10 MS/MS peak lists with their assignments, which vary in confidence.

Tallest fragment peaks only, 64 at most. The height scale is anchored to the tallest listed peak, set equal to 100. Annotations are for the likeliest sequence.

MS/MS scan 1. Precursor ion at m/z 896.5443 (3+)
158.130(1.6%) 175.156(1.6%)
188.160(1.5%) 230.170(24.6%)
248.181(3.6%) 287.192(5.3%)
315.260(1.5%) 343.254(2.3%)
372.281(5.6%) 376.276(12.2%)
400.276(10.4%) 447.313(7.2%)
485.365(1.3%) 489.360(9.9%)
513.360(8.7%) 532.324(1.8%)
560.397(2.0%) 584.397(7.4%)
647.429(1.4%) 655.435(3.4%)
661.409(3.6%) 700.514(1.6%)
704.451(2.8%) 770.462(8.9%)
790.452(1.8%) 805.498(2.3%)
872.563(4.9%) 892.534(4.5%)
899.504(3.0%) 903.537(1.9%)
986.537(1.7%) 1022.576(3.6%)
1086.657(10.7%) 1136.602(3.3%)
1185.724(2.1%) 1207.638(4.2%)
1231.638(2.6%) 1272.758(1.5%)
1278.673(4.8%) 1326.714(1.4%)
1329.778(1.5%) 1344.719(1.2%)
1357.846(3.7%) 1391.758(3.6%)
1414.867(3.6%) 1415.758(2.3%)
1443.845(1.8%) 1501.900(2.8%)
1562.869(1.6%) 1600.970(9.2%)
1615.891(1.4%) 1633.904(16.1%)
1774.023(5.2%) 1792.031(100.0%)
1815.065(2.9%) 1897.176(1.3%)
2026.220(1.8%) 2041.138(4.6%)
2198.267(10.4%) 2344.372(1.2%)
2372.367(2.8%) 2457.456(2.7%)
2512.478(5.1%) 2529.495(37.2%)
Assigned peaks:
376.276	y1
489.360	y2
661.409	y4
790.452	y5
903.537	y6
1357.846	y8
1414.867	y9
1501.900	y10
1600.970	y11
1815.065	y13
2344.372	y16
343.254	b1
700.514	b2
872.563	b4
1086.657	b6
1185.724	b7
1272.758	b8
1329.778	b9
1897.176	b12
2026.220	b13
2198.267	b15
315.260	a1
230.170	cleaved tag
Match: [TMT6plex]-LK[TMT6plex]GDVDVSGPK[TMT6plex]LEGDIK[TMT6plex] with an M+1 precursor (very high)
Calculated mass: 2685.6088 Da
Residues the ladder does not order: G3-D4, V5-D6, P10-K11, G14-D15

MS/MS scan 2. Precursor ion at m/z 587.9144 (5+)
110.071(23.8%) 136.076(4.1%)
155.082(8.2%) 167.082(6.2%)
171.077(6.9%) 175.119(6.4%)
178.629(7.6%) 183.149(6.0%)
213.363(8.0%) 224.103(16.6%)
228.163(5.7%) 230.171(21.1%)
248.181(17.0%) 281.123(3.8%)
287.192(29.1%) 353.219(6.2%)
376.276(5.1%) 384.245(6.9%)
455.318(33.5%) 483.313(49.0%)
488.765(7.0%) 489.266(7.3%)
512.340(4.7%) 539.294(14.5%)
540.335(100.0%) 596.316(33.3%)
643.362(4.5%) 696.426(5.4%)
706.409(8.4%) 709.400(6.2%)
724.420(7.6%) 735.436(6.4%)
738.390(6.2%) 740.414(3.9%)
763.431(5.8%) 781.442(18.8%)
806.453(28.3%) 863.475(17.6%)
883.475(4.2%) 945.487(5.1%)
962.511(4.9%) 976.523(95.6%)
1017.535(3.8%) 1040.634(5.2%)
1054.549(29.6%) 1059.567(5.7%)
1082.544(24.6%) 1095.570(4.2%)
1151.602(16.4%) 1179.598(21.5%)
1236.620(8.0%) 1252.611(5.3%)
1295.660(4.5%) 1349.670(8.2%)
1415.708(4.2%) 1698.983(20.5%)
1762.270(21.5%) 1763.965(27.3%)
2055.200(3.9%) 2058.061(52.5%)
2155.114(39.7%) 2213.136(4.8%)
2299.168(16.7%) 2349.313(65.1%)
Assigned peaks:
175.119	y1
539.294	y5
596.316	y6
709.400	y7
806.453	y8
863.475	y9
976.523	y10
488.765	y10++
1415.708	y15
2058.061	y19
2155.114	y20
2299.168	y22
287.192	b1
384.245	b2
483.313	b3
540.335	b4
724.420	b6
781.442	b7
883.475	b15++
706.409	b6-H2O
763.431	b7-H2O
1295.660	b24-NH3++
455.318	a3
512.340	a4
696.426	a6
155.082	GP internal
171.077	P[Oxidation]G internal
643.362	P[Oxidation]GK[TMT6plex]D internal
740.414	PP[Oxidation]GK[TMT6plex]D internal
110.071	immonium H
230.171	cleaved tag
489.266	y10++ iso1
Match: [TMT6plex]-GPVGPSGPP[Oxidation]GK[TMT6plex]DGTSGHP[Oxidation]GPIGPP[Oxidation]GPR (moderate)

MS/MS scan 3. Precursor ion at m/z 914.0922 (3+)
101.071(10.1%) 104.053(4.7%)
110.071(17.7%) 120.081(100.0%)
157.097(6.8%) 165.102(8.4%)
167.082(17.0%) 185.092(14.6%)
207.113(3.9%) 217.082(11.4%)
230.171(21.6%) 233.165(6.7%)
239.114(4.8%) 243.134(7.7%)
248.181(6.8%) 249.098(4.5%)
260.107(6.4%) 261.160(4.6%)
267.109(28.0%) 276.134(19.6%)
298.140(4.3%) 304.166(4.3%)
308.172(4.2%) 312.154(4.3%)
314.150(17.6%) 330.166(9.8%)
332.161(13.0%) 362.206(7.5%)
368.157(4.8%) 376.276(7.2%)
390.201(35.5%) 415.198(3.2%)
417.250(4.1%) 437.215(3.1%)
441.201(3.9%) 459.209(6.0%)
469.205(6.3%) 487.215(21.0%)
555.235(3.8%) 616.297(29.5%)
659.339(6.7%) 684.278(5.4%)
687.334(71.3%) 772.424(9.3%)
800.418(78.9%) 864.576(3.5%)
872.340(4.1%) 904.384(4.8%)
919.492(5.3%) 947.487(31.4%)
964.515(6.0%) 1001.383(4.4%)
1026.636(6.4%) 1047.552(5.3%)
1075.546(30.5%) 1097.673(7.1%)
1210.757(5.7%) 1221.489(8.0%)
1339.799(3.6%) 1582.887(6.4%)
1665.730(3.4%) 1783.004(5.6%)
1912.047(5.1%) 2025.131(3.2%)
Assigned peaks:
487.215	y4
904.384	y8
1221.489	y11
1665.730	y15
390.201	b1
616.297	b3
687.334	b4
800.418	b5
947.487	b6
1075.546	b7
469.205	y4-H2O
362.206	a1
659.339	a4
772.424	a5
919.492	a6
1047.552	a7
157.097	PS-CO internal
167.082	PS-H2O internal
185.092	PS internal
217.082	ES internal
233.165	LF-CO internal
239.114	HE-CO internal
249.098	HE-H2O internal
261.160	LF internal
267.109	HE internal
276.134	FQ internal
298.140	PEA internal
308.172	GIH internal
314.150	PSF-H2O internal
332.161	PSF internal
368.157	HET internal
437.215	GIHE internal
101.071	immonium Q
104.053	immonium M
110.071	immonium H
120.081	immonium F
230.171	cleaved tag
Match: [TMT6plex]-C[Carbamidomethyl]PEALFQPSFLGMESC[Carbamidomethyl]GIHETT (high)
Calculated mass: 2739.2546 Da
Precursor error: +0.1 ppm
Residues the ladder does not order: P2-E3, P8-L11, G12-E14, S15-I18, H19-T22

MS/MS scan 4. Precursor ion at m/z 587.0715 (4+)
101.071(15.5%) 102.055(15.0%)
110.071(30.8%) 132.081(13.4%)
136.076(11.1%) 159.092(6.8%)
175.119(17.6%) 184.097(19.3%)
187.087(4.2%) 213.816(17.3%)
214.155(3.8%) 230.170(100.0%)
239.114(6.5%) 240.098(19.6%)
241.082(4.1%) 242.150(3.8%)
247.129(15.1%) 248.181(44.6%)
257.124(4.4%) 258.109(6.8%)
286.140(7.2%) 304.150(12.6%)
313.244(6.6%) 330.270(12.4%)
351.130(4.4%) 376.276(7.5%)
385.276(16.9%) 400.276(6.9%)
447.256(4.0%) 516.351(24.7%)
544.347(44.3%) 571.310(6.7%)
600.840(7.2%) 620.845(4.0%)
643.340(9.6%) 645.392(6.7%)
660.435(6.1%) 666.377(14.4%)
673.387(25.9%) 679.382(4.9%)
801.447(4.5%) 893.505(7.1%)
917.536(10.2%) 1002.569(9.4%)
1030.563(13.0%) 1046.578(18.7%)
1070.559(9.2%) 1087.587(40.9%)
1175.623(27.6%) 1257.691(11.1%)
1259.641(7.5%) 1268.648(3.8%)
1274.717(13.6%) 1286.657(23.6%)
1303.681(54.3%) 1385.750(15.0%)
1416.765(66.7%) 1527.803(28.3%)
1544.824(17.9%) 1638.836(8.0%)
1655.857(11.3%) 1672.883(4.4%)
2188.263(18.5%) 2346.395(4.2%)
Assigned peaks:
175.119	y1
660.435	y3
917.536	y5
1046.578	y6
1175.623	y7
1303.681	y8
1416.765	y9
1544.824	y10
1672.883	y11
544.347	b2
673.387	b3
801.447	b4
1286.657	y8-NH3
643.340	y8-H2O++
1527.803	y10-NH3
1655.857	y11-NH3
330.270	a1
516.351	a2
645.392	a3
214.155	QL-CO internal
240.098	EQ-H2O internal
242.150	QL internal
257.124	QQ internal
258.109	EQ internal
101.071	immonium Q
102.055	immonium E
159.092	immonium W
230.170	cleaved tag
Match: K[TMT6plex]WEQQLQEEQEQK[TMT6plex]R (moderate) / [TMT6plex]-KWEQQLQEEQEQK[TMT6plex]R (very low)
Localization is not certain.

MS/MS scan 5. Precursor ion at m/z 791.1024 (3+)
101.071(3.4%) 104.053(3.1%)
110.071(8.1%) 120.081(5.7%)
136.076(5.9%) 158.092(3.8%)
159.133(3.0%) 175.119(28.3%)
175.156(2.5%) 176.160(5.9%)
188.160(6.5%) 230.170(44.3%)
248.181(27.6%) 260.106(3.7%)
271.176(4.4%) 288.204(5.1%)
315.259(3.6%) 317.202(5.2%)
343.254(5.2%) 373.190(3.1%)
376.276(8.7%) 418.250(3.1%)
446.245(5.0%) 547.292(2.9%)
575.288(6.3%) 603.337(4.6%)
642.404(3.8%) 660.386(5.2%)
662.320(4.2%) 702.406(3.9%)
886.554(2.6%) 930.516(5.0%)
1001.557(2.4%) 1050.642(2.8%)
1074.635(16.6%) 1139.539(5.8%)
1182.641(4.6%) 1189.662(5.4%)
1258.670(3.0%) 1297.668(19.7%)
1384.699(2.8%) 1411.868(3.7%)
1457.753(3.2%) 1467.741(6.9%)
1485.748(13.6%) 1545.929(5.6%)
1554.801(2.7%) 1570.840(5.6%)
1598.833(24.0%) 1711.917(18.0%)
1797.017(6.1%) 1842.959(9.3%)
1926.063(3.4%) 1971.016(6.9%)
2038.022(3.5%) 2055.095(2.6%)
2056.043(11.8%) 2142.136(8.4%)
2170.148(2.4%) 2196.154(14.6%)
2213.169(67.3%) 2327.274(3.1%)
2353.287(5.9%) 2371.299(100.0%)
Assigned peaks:
175.119	y1
288.204	y2
660.386	y5
886.554	y7
1074.635	y9
1189.662	y10
1797.017	y13
1926.063	y14
2055.095	y15
317.202	b1
446.245	b2
575.288	b3
662.320	b4
1182.641	b6
1297.668	b7
1384.699	b8
1485.748	b9
1598.833	b10
1711.917	b11
1842.959	b12
1971.016	b13
158.092	y1-NH3
271.176	y2-NH3
1467.741	b9-H2O
418.250	a2
547.292	a3
1457.753	a9
1570.840	a10
2371.299	p
373.190	IMQ internal
101.071	immonium Q
104.053	immonium M
136.076	immonium Y
230.170	cleaved tag
Match: [TMT6plex]-SEESYK[TMT6plex]DSTLIMQLLR (very high)
Calculated mass: 2370.2870 Da
Precursor error: -0.7 ppm
Residues the ladder does not order: Y5-K6

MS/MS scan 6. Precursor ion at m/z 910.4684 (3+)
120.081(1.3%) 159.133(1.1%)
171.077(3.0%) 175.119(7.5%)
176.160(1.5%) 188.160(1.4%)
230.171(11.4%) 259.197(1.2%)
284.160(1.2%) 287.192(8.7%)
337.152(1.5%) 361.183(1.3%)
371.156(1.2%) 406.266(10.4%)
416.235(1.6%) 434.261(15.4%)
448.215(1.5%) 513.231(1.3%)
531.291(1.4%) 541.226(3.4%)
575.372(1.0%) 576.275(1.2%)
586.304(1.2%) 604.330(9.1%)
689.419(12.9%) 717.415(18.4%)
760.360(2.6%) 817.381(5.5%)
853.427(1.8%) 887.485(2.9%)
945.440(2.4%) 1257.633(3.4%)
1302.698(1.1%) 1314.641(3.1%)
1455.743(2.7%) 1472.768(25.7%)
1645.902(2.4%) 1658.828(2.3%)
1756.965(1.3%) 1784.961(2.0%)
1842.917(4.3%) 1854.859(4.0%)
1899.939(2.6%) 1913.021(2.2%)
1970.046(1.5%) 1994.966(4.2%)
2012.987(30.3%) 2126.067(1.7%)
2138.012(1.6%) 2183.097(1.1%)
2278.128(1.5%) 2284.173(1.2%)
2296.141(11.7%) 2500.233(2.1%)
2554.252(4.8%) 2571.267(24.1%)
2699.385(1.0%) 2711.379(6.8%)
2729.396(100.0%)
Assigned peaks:
175.119	y1
361.183	y3
448.215	y4
576.275	y6
760.360	y8
817.381	y9
945.440	y10
1302.698	y11
1472.768	y13
1658.828	y15
1842.917	y17
1899.939	y18
2012.987	y19
2126.067	y20
2183.097	y21
2296.141	y22
287.192	b1
434.261	b2
604.330	b4
717.415	b5
887.485	b7
1257.633	b11
1784.961	b14
1913.021	b15
1970.046	b16
1455.743	y13-NH3
1994.966	y19-H2O
2278.128	y22-H2O
259.197	a1
406.266	a2
689.419	a5
1756.965	a14
2729.396	p
171.077	P[Oxidation]G internal
284.160	P[Oxidation]GL internal
371.156	PSGE internal
541.226	P[Oxidation]GPSGE internal
120.081	immonium F
230.171	cleaved tag
Match: [TMT6plex]-GFP[Oxidation]GLP[Oxidation]GPSGEP[Oxidation]GK[TMT6plex]QGPSGASGER (moderate)

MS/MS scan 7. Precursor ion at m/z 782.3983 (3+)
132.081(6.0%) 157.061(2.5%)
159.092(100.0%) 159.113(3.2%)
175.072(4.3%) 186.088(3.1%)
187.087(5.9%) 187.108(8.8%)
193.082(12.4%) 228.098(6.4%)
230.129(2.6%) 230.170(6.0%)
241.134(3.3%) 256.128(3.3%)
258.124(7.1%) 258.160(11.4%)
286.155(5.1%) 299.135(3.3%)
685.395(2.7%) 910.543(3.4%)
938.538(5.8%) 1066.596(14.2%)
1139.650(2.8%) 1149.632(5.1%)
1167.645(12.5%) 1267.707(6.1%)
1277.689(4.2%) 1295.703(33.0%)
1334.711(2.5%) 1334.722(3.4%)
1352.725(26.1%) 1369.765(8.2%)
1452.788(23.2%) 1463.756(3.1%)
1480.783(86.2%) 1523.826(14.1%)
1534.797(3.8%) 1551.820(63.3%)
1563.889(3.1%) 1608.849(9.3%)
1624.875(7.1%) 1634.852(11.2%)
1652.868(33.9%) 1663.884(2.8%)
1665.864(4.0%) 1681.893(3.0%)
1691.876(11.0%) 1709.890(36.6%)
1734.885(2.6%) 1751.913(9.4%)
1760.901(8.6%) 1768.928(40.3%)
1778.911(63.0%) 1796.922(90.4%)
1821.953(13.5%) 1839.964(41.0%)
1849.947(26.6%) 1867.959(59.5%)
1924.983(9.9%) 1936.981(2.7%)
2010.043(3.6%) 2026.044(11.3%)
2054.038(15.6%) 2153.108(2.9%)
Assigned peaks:
193.082	y2
685.395	b4
938.538	b7
1066.596	b8
1167.645	b9
1295.703	b10
1352.725	b11
1480.783	b12
1551.820	b13
1652.868	b14
1709.890	b15
1796.922	b16
1867.959	b17
2054.038	b18
2153.108	b19
175.072	y2-H2O
1149.632	b9-H2O
1277.689	b10-H2O
1334.711	b11-H2O
1463.756	b12-NH3
1534.797	b13-NH3
1634.852	b14-H2O
1691.876	b15-H2O
1778.911	b16-H2O
1849.947	b17-H2O
910.543	a7
1139.650	a9
1267.707	a10
1452.788	a12
1523.826	a13
1624.875	a14
1681.893	a15
1768.928	a16
1839.964	a17
2026.044	a18
159.113	VS-CO internal
186.088	QG internal
187.108	VS internal
230.129	AW-CO internal
258.124	AW internal
258.160	WV-CO internal
286.155	WV internal
159.092	immonium W
230.170	cleaved tag
Match: [TMT6plex]-GQNRPGVQTQGQATGSAWVSS (very high)
Calculated mass: 2344.1723 Da
Precursor error: +0.3 ppm
Residues the ladder does not order: G1-R4, P5-V7

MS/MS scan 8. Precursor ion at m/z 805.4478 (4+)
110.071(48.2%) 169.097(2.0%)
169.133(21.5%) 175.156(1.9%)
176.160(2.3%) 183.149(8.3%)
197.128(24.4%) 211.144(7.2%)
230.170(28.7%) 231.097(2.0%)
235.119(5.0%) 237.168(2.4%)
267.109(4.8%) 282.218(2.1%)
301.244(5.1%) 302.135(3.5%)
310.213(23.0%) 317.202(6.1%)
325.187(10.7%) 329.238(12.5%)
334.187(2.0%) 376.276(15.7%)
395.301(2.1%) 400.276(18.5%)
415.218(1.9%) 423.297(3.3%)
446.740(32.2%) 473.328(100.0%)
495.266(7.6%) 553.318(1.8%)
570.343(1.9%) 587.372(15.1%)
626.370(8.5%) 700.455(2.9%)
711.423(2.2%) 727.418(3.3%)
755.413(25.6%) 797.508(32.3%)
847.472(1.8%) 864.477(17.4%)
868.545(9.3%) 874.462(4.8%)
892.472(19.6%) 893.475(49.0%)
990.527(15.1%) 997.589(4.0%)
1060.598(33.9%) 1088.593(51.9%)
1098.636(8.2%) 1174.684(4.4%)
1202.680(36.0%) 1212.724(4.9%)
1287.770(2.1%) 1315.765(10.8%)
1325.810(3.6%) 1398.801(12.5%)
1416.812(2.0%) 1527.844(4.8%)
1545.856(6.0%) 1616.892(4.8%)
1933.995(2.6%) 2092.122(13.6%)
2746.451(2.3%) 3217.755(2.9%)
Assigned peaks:
376.276	y1
473.328	y2
237.168	y2++
317.202	b1
2092.122	b15
2746.451	b21
570.343	y3-H2O
230.170	cleaved tag
Match: [TMT6plex]-SPLGSPDRPWAK[TMT6plex]PEDPSLLEDPK[TMT6plex] (low)

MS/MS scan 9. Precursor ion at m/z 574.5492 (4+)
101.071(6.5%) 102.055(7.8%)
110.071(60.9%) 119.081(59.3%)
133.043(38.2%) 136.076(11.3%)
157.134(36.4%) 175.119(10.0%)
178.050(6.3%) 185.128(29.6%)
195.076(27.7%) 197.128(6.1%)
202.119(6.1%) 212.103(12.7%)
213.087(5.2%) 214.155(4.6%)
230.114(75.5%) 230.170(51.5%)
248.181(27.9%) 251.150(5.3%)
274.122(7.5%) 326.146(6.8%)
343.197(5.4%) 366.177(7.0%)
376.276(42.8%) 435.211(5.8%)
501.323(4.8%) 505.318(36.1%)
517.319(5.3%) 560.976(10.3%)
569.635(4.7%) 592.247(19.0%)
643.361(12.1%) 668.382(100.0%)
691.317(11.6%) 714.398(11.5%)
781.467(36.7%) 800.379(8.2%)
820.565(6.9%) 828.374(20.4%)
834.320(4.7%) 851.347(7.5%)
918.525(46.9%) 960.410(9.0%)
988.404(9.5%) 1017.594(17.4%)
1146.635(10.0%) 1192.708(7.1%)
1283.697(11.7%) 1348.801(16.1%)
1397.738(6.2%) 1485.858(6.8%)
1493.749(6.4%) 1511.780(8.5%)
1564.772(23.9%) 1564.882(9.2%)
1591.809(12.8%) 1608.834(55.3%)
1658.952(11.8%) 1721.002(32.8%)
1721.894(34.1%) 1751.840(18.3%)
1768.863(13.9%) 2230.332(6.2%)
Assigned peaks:
376.276	y1
505.318	y2
668.382	y3
781.467	y4
918.525	y5
1017.594	y6
1146.635	y7
1283.697	y8
1397.738	y9
1511.780	y10
1608.834	y11
1768.863	y12
230.114	b2
343.197	b3
1591.809	y11-NH3
1751.840	y12-NH3
212.103	b2-H2O
213.087	b2-NH3
202.119	a2
157.134	IA-CO internal
185.128	IA internal
251.150	HI internal
274.122	IC[Carbamidomethyl] internal
326.146	PNN internal
366.177	HEV internal
592.247	PNNHE internal
691.317	PNNHEV internal
101.071	immonium Q
102.055	immonium E
110.071	immonium H
133.043	immonium C(cam)
136.076	immonium Y
230.170	cleaved tag
Match: TQIAIC[Carbamidomethyl]PNNHEVHIYEK[TMT6plex] (very high)
Calculated mass: 2294.1680 Da
Precursor error: -0.2 ppm
Residues the ladder does not order: T1-Q2, A4-I5

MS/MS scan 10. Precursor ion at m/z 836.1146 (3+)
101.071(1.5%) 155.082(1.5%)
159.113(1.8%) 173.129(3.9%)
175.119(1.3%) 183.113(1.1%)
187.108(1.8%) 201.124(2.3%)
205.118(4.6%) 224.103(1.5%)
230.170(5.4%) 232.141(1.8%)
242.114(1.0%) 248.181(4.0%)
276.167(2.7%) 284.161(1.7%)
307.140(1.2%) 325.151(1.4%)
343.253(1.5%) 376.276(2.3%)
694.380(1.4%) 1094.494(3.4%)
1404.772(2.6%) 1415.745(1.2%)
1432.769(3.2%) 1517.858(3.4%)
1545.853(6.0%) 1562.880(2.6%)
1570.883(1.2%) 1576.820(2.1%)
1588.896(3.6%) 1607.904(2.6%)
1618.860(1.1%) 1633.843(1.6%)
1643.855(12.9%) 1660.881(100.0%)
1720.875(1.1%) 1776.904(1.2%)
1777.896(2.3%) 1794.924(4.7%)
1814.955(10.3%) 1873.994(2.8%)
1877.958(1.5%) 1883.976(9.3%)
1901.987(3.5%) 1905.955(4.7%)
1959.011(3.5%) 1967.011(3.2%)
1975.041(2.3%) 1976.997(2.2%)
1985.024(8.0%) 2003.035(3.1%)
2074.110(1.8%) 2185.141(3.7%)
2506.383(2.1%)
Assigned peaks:
205.118	y2
1432.769	b10
1545.853	b11
1660.881	b12
1814.955	b14
1901.987	b15
2003.035	b16
187.108	y2-H2O
1415.745	b10-NH3
1643.855	b12-NH3
1883.976	b15-H2O
1985.024	b16-H2O
2185.141	b18-H2O
1404.772	a10
1517.858	a11
1873.994	a15
1975.041	a16
155.082	PG internal
173.129	TV-CO internal
183.113	TV-H2O internal
201.124	TV internal
224.103	PGS-H2O internal
242.114	PGS internal
230.170	cleaved tag
Match: [TMT6plex]-RYC[Carbamidomethyl]VRPNSGIIDPGSTVTVSV (high)
Calculated mass: 2505.3212 Da
Precursor error: +0.3 ppm
Residues the ladder does not order: R1-I10, P13-G14, V17-V19, S20-V21

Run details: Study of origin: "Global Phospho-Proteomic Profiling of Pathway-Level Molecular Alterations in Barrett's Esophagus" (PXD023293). Biological source: Homo sapiens. Enzyme: trypsin. Instrument | Q Exactive HF-X. These are deconvoluted peaks, so an ion of higher charge, the precursor included, can appear at its 1+ m/z.